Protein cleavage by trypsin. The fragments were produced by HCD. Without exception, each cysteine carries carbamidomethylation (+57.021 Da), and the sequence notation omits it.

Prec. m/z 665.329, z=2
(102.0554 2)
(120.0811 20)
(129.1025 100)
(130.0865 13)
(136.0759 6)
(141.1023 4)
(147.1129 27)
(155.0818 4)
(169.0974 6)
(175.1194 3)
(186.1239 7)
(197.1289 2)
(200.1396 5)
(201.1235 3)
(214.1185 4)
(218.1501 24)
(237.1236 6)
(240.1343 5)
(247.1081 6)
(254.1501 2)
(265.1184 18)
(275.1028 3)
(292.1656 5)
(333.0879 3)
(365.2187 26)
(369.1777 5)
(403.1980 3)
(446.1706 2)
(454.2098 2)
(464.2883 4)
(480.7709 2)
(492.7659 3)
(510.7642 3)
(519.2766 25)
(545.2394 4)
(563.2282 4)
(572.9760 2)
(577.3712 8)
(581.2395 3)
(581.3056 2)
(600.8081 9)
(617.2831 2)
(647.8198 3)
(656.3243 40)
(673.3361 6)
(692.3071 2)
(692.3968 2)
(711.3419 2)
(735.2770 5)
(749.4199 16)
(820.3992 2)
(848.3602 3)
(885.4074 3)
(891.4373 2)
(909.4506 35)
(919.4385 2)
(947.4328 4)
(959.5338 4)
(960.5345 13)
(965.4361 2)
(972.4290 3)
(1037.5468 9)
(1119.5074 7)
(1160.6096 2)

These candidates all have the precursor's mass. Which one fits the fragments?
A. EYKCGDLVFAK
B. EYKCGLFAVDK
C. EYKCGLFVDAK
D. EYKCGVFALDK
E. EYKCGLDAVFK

Best fit: A

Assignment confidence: 99%
Annotation: 102.0554 [a1]; 120.0811 [Imm-F]; 129.1025 [y1-H2O]; 130.0865 [y1-NH3]; 136.0759 [Imm-Y]; 147.1129 [y1]; 200.1396 [y2-H2O]; 201.1235 [y2-NH3]; 218.1501 [y2]; 265.1184 [a2]; 275.1028 [b2-H2O]; 292.1656 [YK internal]; 333.0879 [CGD internal]; 365.2187 [y3]; 403.1980 [b3-H2O]; 446.1706 [CGDL internal]; 464.2883 [y4]; 510.7642 [y9-NH3^2]; 519.2766 [y9^2]; 563.2282 [b4-H2O]; 577.3712 [y5]; 581.2395 [b4]; 600.8081 [y10^2]; 656.3243 [precursor-H2O^2]; 692.3968 [y6]; 735.2770 [b6-H2O]; 749.4199 [y7]; 848.3602 [b7-H2O]; 891.4373 [y8-H2O]; 909.4506 [y8]; 947.4328 [b8-H2O]; 965.4361 [b8]; 1037.5468 [y9]